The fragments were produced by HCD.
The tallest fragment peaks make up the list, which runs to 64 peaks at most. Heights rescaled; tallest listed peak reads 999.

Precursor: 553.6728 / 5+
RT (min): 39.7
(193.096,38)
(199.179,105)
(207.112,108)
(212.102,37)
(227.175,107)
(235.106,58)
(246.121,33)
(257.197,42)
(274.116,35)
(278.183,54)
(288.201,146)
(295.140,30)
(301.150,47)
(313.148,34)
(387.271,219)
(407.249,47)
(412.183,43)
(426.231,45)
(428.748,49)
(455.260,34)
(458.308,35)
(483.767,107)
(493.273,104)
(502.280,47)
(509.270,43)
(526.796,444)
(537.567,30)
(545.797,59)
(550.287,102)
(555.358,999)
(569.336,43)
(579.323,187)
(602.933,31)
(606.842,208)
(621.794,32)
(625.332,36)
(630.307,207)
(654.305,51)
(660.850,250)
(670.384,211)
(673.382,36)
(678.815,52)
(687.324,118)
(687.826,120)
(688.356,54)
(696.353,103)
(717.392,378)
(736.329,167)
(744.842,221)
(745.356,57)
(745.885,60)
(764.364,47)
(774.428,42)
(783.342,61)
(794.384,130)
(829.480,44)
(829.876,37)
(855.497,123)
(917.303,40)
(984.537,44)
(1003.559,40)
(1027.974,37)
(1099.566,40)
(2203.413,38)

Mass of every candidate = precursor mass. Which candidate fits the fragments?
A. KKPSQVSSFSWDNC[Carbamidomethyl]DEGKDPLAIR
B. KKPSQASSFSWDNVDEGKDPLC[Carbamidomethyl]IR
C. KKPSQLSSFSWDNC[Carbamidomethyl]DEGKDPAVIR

C, that is, KKPSQLSSFSWDNC[Carbamidomethyl]DEGKDPAVIR. b and y ion matches: 3 for A, 3 for B and 21 for C.

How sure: 0.99
Fragment annotation:
288.201 y2
387.271 y3
458.308 y4
555.358 y5
278.183 y5^2
670.384 y6
855.497 y8
984.537 y9
1099.566 y10
550.287 y10^2
630.307 y11^2
687.324 y12^2
744.842 y13^2
257.197 b2
569.336 b5
428.748 b8^2
1003.559 b9
502.280 b9^2
545.797 b10^2
426.231 b11^3
696.353 b12^2
483.767 y9-H2O^2
621.794 y11-NH3^2
678.815 y12-NH3^2
736.329 y13-NH3^2
493.273 b9-H2O^2
687.826 b12-NH3^2
207.112 int SF-CO
235.106 int SF
246.121 int SW-CO
274.116 int SW
295.140 int PSQ-H2O
301.150 int GKD
313.148 int PSQ